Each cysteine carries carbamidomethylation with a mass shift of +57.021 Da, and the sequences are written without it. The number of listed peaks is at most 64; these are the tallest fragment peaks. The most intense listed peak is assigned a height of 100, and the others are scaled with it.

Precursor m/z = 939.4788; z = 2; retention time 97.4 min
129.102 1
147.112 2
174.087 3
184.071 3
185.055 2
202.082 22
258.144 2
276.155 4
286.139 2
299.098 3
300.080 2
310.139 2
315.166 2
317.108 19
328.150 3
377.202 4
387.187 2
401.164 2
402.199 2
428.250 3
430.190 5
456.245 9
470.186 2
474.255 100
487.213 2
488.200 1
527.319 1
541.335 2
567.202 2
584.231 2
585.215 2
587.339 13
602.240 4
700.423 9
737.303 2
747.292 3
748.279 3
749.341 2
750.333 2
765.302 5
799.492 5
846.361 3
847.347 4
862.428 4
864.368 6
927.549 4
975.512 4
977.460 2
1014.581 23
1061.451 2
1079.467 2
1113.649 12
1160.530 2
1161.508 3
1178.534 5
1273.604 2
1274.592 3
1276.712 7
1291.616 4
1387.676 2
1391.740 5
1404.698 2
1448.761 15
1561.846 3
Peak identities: y1 +K at 147.112; y2 +E at 276.155; y3 +T at 377.202; y4 +P at 474.255; y5 +I at 587.339; y6 +L at 700.423; y7 +V at 799.492; y8 +Q at 927.549; y9 +S at 1014.581; y10 +V at 1113.649; y11 +Y at 1276.712; y12 +D at 1391.740; y13 +G at 1448.761; y14 +L at 1561.846; b2 +NS at 202.082; b3 +D at 317.108; b4 +L at 430.190; b5 +G at 487.213; b6 +D at 602.240; b7 +Y at 765.302; b8 +V at 864.368; b10 +SQ at 1079.467; b11 +V at 1178.534; b12 +L at 1291.616; b13 +I at 1404.698; y1-H2O at 129.102; y2-H2O at 258.144; y4-H2O at 456.245; b2-H2O at 184.071; b2-NH3 at 185.055; b3-H2O at 299.098; b3-NH3 at 300.080; b5-NH3 at 470.186; b6-H2O at 584.231; b6-NH3 at 585.215; b7-H2O at 747.292; b7-NH3 at 748.279; b8-H2O at 846.361; b8-NH3 at 847.347; b10-H2O at 1061.451; b11-H2O at 1160.530; b11-NH3 at 1161.508; b12-H2O at 1273.604; b12-NH3 at 1274.592; b13-NH3 at 1387.676; a2 at 174.087; a4 at 402.199; int(DLG) at 286.139; int(PTE-H2O) at 310.139; int(VSQ) at 315.166; int(PTE) at 328.150; int(DLGD) at 401.164; int(SQVL) at 428.250
Leading candidate: NSDLGDYVSQVLIPTEK, near certain
Mods: none; Chemical formula: C82H132N20O30; Theoretical neutral mass: 1876.9418 Da; Share of listed intensity explained: 94%; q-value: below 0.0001; Source protein: Transcription termination/antitermination protein NusG (nusG, A0A139L2V0); Residues: 31-47; Residues whose order the peaks leave open: N1-S2

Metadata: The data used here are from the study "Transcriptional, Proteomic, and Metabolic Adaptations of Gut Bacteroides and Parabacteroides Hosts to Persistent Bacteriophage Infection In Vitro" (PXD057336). The enzyme used for digestion was trypsin. The mass spectrometer used was Orbitrap Exploris 480, with HCD as the fragmentation method.